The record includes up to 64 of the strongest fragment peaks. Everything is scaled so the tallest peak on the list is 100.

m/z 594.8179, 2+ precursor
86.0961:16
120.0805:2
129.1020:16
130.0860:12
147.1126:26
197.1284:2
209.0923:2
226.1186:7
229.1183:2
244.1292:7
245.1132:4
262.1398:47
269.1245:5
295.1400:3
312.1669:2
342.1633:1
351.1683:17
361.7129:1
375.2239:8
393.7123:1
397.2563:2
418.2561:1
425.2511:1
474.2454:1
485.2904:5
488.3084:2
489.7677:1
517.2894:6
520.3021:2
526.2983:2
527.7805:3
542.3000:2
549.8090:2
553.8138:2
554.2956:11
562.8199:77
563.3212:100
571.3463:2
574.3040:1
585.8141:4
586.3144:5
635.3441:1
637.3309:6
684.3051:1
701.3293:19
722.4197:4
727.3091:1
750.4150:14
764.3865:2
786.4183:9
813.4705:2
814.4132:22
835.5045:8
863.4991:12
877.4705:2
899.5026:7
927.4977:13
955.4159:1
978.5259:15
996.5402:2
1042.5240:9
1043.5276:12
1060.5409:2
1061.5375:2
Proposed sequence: [Delta:H(2)C(2)]-ERIEM[Oxidation]LIDK (moderate, 80%)
Precursor neutral mass: 1187.621 Da
Assigned peaks: 563.3212 precursor-CH4SO++ 13C, 562.8199 precursor-CH4SO++, 262.1398 y2+, 147.1126 y1+, 814.4132 b6+, 701.3293 b5+, 351.1683 b5++, 129.1020 y1-H2O+, 86.0961 Imm-L/I, 978.5259 b8-CH4SO+, 750.4150 b6-CH4SO+, 927.4977 b7+, 130.0860 y1-NH3+, 863.4991 b7-CH4SO+, 554.2956 b4+, 786.4183 a6+, 1042.5240 b8+, 375.2239 y3+, 899.5026 a7+, 244.1292 y2-H2O+, 517.2894 y8++, 637.3309 b5-CH4SO+, 485.2904 y8-CH4SO++, 586.3144 precursor-H2O++ 13C, 245.1132 y2-NH3+, 585.8141 precursor-H2O++, 295.1400 b2-NH3+, 526.2983 a4+, 312.1669 b2+, 488.3084 y4+, 229.1183 int(ID), 764.3865 y6+, 571.3463 y5-CH4SO+, 877.4705 y7+, 397.2563 a3+, 813.4705 y7-CH4SO+, 425.2511 b3+, 342.1633 b5-H2O++, 635.3441 y5+, 684.3051 b5-NH3+

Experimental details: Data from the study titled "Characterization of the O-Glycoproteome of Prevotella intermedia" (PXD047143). The sample was prepared from Prevotella intermedia ATCC 25611 = DSM 20706. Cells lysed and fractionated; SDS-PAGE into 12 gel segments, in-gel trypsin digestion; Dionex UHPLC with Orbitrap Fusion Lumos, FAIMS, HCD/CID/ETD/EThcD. Sample details: strain: ATCC 25611. Proteins were proteolysed with trypsin. The measurements used Orbitrap Fusion Lumos as the mass spectrometer and HCD for fragmentation.